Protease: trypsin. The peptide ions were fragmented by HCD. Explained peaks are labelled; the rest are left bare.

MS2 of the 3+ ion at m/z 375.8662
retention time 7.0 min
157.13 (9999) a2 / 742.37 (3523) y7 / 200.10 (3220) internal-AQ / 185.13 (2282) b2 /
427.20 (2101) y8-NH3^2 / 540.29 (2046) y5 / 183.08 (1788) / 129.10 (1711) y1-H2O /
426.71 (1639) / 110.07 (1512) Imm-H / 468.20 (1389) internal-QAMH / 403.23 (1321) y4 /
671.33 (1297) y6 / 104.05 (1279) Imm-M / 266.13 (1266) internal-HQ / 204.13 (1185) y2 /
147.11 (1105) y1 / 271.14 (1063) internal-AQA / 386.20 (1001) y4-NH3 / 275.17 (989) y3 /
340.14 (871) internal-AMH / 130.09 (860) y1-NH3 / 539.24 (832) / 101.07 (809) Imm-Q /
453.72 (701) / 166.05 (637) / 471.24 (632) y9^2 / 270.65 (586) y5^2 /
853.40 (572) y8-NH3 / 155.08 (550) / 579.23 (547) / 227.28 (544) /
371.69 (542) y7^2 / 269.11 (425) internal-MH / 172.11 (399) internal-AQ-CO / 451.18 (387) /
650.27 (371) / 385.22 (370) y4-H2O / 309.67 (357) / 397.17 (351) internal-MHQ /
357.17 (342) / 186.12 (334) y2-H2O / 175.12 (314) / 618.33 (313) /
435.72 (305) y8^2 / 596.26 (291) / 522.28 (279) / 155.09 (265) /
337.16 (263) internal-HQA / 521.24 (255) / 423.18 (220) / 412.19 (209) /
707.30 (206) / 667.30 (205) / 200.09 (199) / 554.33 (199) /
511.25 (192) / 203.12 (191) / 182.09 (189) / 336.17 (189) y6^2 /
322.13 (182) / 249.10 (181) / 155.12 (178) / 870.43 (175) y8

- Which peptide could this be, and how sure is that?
  ALAQAMHQAGK (very strong)

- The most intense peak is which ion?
  Ion: a2. m/z: 157.13. Corresponds to the first 2 residues (AL), charge 1+, minus CO.